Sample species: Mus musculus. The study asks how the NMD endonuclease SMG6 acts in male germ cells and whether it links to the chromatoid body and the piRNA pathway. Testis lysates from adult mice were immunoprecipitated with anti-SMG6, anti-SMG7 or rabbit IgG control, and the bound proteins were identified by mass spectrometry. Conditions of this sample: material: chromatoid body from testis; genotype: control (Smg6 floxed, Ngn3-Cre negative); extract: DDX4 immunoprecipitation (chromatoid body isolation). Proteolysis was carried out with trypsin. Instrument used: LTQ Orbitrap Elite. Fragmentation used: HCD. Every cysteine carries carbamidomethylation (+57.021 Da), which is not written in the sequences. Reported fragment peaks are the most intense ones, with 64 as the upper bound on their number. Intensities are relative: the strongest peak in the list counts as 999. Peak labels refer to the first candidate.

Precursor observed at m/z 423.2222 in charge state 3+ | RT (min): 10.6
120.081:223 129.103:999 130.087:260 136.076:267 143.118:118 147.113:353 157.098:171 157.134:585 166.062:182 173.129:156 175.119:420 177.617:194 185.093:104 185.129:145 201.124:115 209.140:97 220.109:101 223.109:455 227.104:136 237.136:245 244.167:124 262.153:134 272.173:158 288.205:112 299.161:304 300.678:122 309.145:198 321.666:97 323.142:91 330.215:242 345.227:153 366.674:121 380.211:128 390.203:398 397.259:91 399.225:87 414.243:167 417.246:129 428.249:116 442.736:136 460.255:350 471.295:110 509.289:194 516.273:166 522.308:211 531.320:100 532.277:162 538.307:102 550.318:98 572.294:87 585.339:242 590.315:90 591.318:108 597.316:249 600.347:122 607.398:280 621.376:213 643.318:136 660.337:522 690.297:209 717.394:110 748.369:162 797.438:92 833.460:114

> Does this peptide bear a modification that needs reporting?
Negative.

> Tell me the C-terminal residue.
R (arginine).

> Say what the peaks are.
y_1 175.119
y_10^3 390.203
y_4 460.255
y_5^2 299.161
y_5 597.316
b_2 237.136
immonium F 120.081
y_9^2 516.273
y_3 345.227
y_8^2 442.736
a_2 209.140
y_7 797.438

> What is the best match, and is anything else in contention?
VHFSSIHDAVR, probability 99%